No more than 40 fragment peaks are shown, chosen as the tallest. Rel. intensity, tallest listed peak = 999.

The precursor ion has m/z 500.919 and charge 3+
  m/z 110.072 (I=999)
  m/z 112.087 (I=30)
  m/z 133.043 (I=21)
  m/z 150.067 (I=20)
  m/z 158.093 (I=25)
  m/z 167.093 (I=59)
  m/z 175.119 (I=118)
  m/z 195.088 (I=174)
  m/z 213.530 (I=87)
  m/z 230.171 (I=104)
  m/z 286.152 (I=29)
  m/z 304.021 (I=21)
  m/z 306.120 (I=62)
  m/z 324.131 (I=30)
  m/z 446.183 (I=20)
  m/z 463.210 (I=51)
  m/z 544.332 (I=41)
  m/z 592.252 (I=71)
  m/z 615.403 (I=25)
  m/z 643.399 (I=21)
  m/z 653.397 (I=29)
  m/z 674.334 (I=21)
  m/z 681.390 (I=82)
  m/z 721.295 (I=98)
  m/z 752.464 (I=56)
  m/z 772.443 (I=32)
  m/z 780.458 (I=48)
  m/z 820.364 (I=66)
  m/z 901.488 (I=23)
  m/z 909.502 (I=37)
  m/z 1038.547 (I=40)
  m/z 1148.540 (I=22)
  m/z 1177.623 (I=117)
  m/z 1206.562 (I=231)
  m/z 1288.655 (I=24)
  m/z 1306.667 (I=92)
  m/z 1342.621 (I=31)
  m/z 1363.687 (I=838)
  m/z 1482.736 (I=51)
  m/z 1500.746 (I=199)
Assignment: HGEK(tmt)VEEC(cam)QR
Est. probability: 99%
Explained intensity: 86%
Bonds covered: 8 of 9
Protein: Plectin (PLEC, Q15149)
Location: 1398-1407
Observed mass: 1499.735 Da
Order taken from the database: C8-Q9
Assigned peaks:
- 175.119: y(1)
- 463.210: y(3)
- 592.252: y(4)
- 721.295: y(5)
- 820.364: y(6)
- 1177.623: y(7)
- 1306.667: y(8)
- 1363.687: y(9)
- 195.088: b(2)
- 324.131: b(3)
- 681.390: b(4)
- 780.458: b(5)
- 909.502: b(6)
- 1038.547: b(7)
- 158.093: y(1)-NH3
- 286.152: y(2)-NH3
- 446.183: y(3)-NH3
- 1288.655: y(8)-H2O
- 306.120: b(3)-H2O
- 167.093: a(2)
- 653.397: a(4)
- 752.464: a(5)
- 1500.746: p
- 544.332: int. GEK(tmt)
- 643.399: int. GEK(tmt)V
- 110.072: H immonium
- 112.087: R-NH3 immonium
- 133.043: C(cam) immonium
- 230.171: whole tag

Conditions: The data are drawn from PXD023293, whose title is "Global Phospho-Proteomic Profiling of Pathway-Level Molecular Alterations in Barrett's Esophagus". The sample derives from Homo sapiens. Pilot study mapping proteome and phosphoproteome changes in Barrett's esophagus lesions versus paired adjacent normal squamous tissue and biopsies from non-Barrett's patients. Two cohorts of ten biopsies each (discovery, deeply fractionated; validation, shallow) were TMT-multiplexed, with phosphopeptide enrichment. Experimental condition: material: esophageal biopsy; multiplexed: Barrett's esophagus, paired adjacent normal and non-Barrett's control biopsies. Proteins were subjected to digestion with trypsin. Acquisition instrument: Q Exactive HF-X. Fragments with a clear isotope pattern were recalculated as singly charged ions.